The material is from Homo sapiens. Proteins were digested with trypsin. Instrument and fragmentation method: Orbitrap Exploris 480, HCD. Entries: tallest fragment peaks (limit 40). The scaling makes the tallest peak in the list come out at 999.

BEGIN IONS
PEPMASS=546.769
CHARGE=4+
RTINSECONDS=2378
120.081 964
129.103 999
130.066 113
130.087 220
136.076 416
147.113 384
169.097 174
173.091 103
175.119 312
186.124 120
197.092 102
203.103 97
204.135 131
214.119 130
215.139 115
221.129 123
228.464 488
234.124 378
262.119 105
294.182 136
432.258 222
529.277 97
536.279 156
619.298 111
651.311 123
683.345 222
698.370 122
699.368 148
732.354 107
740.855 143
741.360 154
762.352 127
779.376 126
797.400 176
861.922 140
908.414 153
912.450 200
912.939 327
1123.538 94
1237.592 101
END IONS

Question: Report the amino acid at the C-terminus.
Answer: Lysine (K)

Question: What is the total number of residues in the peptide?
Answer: 18 amino acid residues.

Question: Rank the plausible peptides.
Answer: VNFTEIDKNSKEQDNQFK
Confidence: 99%

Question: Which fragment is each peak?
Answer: y1 at 147.113; y2 at 294.182; y4 at 536.279; y5 at 651.311; y6 at 779.376; y7 at 908.414; y9 at 1123.538; y10 at 1237.592; y10(2+) at 619.298; y11(2+) at 683.345; y12(2+) at 740.855; y13(2+) at 797.400; y14(2+) at 861.922; y15(2+) at 912.450; b2 at 214.119; y1-H2O at 129.103; y1-NH3 at 130.087; y6-NH3 at 762.352; y12-NH3(2+) at 732.354; b2-NH3 at 197.092; a2 at 186.124; int(NF-CO) at 234.124; int(NF) at 262.119; imm. F at 120.081; y12(2+) M+1 at 741.360

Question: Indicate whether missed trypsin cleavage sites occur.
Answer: It contains 2, located after K8 and K11.